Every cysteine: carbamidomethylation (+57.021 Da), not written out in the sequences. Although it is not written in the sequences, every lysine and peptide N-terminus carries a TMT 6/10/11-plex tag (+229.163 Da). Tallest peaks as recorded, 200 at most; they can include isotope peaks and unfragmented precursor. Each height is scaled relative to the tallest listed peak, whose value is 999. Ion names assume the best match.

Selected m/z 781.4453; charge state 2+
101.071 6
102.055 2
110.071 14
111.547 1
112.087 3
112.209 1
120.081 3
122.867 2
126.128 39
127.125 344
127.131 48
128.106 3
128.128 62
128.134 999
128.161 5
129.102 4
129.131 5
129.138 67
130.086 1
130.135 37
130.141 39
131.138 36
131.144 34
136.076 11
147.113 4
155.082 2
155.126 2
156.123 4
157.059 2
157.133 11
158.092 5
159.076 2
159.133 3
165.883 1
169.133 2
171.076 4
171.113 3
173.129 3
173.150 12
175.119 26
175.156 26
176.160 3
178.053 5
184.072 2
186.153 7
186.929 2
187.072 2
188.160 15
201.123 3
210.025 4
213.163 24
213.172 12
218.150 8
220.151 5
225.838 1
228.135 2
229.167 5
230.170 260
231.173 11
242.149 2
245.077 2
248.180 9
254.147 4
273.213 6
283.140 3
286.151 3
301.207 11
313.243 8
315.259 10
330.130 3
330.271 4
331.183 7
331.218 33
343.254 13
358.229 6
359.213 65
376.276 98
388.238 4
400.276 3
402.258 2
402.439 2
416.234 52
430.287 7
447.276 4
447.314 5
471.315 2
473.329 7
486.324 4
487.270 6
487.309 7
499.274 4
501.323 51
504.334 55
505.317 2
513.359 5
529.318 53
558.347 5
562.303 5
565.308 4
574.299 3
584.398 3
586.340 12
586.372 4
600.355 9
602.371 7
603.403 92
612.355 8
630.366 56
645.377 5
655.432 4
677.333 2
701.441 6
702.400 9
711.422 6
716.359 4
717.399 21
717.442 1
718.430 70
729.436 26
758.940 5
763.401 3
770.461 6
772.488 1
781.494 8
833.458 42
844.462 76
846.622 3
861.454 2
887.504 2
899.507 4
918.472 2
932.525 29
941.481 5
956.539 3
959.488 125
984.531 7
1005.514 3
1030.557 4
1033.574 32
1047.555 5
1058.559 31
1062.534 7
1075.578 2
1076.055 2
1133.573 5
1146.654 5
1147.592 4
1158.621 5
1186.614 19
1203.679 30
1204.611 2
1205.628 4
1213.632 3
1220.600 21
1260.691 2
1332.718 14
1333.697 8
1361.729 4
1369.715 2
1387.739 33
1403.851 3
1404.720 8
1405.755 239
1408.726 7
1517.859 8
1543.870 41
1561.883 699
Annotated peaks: 376.276 -> y1+ +K; 504.334 -> y2+ +Q; 603.403 -> y3+ +V; 718.430 -> y4+ +D; 833.458 -> y5+ +D; 932.525 -> y6+ +V; 1033.574 -> y7+ +T; 1146.654 -> y8+ +L; 1203.679 -> y9+ +G; 359.213 -> b1+ +E; 416.234 -> b2+ +G; 529.318 -> b3+ +L; 630.366 -> b4+ +T; 729.436 -> b5+ +V; 844.462 -> b6+ +D; 959.488 -> b7+ +D; 1058.559 -> b8+ +V; 1186.614 -> b9+ +Q; 486.324 -> y2-H2O+; 487.309 -> y2-NH3+; 586.372 -> y3-NH3+; 612.355 -> b4-H2O+; 711.422 -> b5-H2O+; 941.481 -> b7-H2O+; 331.218 -> a1+; 388.238 -> a2+; 501.323 -> a3+; 602.371 -> a4+; 701.441 -> a5+; 1030.557 -> a8+; 1158.621 -> a9+; 1561.883 -> prec+; 330.130 -> int. VDD; 101.071 -> immonium Q; 102.055 -> immonium E; 230.170 -> intact tag; 126.128 -> reporter; 127.125 -> reporter; 127.131 -> reporter; 128.128 -> reporter; 128.134 -> reporter; 129.131 -> reporter; 129.138 -> reporter; 130.135 -> reporter; 130.141 -> reporter; 131.138 -> reporter; 131.144 -> reporter; 231.173 -> intact tag M+1
Possible sequences:
  EGLTVDDVQK - high
Mods: only the fixed ones
Formula: C62[13C]8H118N14[15N]2O23
Calculated monoisotopic mass: 1560.8765 Da
Precursor mass error: -0.3 ppm
Matched intensity: 80%
Protein: Succinyl-CoA:3-ketoacid coenzyme A transferase 1, mitochondrial (OXCT1, P55809)
Measured neutral mass: 1560.876 Da
Stretches of unproven order: none

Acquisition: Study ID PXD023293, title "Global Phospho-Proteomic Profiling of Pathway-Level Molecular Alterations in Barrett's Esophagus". The sample material stems from Homo sapiens. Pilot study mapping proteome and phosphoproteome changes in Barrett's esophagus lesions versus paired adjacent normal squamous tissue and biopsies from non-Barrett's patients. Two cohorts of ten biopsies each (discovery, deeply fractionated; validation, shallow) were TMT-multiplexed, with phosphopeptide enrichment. Sample conditions: material: esophageal biopsy; multiplexed: Barrett's esophagus, paired adjacent normal and non-Barrett's control biopsies. Peptides were generated by digestion with trypsin. Measured on Q Exactive HF-X. Processing: isotope clusters collapsed and converted to charge 1; other peaks left as measured.